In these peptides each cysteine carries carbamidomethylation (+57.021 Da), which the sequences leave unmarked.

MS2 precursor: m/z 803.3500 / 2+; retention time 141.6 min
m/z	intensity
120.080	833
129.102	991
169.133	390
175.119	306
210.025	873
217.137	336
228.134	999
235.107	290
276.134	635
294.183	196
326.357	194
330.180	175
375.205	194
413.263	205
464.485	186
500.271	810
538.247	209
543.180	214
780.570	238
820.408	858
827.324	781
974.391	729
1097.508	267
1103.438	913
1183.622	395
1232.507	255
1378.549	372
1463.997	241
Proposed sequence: INFQEFCEMMTR
Conf.: almost certain, 99%
Modifications: only the fixed ones
Formula: C68H104N18O21S3
Bond coverage: 7 of 11
Protein: EF-hand domain-containing protein (cal-5, Q18136)
Organism: Caenorhabditis elegans
Precursor neutral mass: 1604.685 Da
Fragment ions: 120.080 (F immonium), 175.119 (y1), 228.134 (b2), 276.134 (internal FQ), 375.205 (b3), 538.247 (y4), 827.324 (y6), 974.391 (y7), 1103.438 (y8), 1378.549 (y10)

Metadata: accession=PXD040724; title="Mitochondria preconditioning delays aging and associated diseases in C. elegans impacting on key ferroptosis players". In terms of species, the sample is from Caenorhabditis elegans. Experimental condition: material: whole worms; extract: tryptic digest of worm lysate. Enzyme: trypsin. The mass spectrometer was Q Exactive.